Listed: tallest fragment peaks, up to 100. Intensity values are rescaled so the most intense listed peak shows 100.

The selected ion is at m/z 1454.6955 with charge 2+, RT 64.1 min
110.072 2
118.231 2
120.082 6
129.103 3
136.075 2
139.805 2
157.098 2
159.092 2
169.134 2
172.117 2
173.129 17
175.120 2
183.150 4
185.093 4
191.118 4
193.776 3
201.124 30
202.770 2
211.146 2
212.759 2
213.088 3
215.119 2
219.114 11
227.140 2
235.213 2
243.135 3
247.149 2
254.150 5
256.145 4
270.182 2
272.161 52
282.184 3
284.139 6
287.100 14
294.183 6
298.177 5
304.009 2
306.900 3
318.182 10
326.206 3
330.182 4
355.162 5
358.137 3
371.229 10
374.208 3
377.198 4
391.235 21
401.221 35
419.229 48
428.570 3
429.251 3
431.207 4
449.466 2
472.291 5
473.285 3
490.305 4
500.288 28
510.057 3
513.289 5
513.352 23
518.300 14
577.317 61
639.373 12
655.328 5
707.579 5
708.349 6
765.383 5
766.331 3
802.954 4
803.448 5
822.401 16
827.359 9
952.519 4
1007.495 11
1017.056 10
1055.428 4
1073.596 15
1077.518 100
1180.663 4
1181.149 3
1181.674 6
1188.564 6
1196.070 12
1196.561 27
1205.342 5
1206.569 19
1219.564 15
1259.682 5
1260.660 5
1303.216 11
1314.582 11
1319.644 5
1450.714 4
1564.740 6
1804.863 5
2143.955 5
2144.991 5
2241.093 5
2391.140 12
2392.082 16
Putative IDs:
1. TVAFVPISGWNGDNMLEPSANMPWFK, probability 98%
Chemical formula: C134H194N32O37S2 | Error: +1.4 ppm | Intensity explained: 66%
Annotation:
ion	m/z
imm(F)	120.082
y1-H2O	129.103
internal PS-CO	157.098
imm(W)	159.092
a2	173.129
internal PI-CO	183.150
internal PS	185.093
internal AF-CO	191.118
b2	201.124
internal PI	211.146
internal AF	219.114
internal LE	243.135
b3-H2O	254.150
internal PW-CO	256.145
b3	272.161
internal PW	284.139
internal NGD	287.100
y2	294.183
internal PIS	298.177
internal VAF	318.182
a4	391.235
b4-H2O	401.221
b4	419.229
internal PWF	431.207
a5	490.305
b5-H2O	500.288
b5	518.300
y4	577.317
internal PISGWN	655.328
y5	708.349
y6	822.401
y9	1077.518
y10-H2O	1188.564
y21++	1196.070
y21++ iso1	1196.561
y10	1206.569
y11	1319.644
y12	1450.714
y13	1564.740

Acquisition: The material is from Homo sapiens. Tandem mass spectra were obtained by HCD.